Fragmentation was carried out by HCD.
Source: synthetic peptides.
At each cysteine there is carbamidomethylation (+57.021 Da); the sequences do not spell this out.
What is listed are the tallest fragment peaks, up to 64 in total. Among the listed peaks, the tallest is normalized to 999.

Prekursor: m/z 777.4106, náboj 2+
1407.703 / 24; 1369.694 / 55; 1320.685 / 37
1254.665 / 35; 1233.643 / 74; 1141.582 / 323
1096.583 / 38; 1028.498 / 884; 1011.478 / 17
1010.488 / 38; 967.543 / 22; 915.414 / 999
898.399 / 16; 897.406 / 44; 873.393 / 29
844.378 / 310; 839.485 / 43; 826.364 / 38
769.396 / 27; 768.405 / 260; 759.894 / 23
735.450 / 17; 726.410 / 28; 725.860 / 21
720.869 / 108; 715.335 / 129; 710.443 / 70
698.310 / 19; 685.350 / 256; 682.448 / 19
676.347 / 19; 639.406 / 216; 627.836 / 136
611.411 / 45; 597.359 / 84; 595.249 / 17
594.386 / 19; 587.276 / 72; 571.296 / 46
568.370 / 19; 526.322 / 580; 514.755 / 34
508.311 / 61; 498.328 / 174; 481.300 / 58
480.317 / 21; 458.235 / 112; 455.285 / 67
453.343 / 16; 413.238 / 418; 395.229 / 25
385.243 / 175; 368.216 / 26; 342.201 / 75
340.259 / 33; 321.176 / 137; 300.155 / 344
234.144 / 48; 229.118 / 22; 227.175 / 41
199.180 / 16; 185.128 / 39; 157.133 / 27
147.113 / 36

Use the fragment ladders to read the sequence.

Precursor m/z 777.4106 at 2+ works out to 1552.807 Da neutral mass.

From a start of water plus a proton (19.018), the y ions read from the C-terminal end:
y1 147.113: +128.095 = K
y2 234.144: +87.031 = S
y3 321.176: +87.032 = S
y4 458.235: +137.059 = H
y5 587.276: +129.041 = E
y6 715.335: +128.059 = Q
y7 844.378: +129.043 = E
y8 915.414: +71.036 = A
y9 1028.498: +113.084 = L/I
y10 1141.582: +113.084 = L/I
y11 1254.665: +113.083 = L/I
y12 1369.694: +115.029 = D
MH+ exceeds the last y ion by 184.12, corresponding to a gap that could be A + L/I

b-ion series, N-terminus onward, starting at 1.007 (a proton):
b2 185.128: +184.121 = a gap that could be A + L/I
b3 300.155: +115.027 = D
b4 413.238: +113.083 = L/I
b5 526.322: +113.084 = L/I
b6 639.406: +113.084 = L/I
b7 710.443: +71.037 = A
b8 839.485: +129.042 = E
b9 967.543: +128.058 = Q
b10 1096.583: +129.040 = E
b11 1233.643: +137.060 = H
b12 1320.685: +87.042 = S
b13 1407.703: +87.018 = S
What is left from the last b ion to MH+ less water: 128.10 = K

That gives (184.121 Da)DLLLAEQEHSSK; these steps do not settle the rest. Mass does not tell L from I, so L stands for either.

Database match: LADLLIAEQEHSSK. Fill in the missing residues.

184.121: LA, 184.121 by calculation
Total: 1552.810 Da calculated, 1552.807 Da from the precursor.

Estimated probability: 99%
Matched peaks: 147.113 (y1), 234.144 (y2), 321.176 (y3), 458.235 (y4), 587.276 (y5), 715.335 (y6), 844.378 (y7), 915.414 (y8), 1028.498 (y9), 514.755 (y9++), 1141.582 (y10), 571.296 (y10++), 1254.665 (y11), 627.836 (y11++), 1369.694 (y12), 685.350 (y12++), 720.869 (y13++), 185.128 (b2), 300.155 (b3), 413.238 (b4), 526.322 (b5), 639.406 (b6), 710.443 (b7), 839.485 (b8), 967.543 (b9), 1096.583 (b10), 1233.643 (b11), 1320.685 (b12), 1407.703 (b13), 698.310 (y6-NH3), 826.364 (y7-H2O), 897.406 (y8-H2O), 1010.488 (y9-H2O), 1011.478 (y9-NH3), 676.347 (y12-H2O++), 395.229 (b4-H2O), 508.311 (b5-H2O), 157.133 (a2), 385.243 (a4), 498.328 (a5), 611.411 (a6), 682.448 (a7), 768.405 (precursor-H2O++), 199.180 (internal LL-CO), 227.175 (internal LL), 229.118 (internal DL), 340.259 (internal LLI), 342.201 (internal DLL), 455.285 (internal DLLI)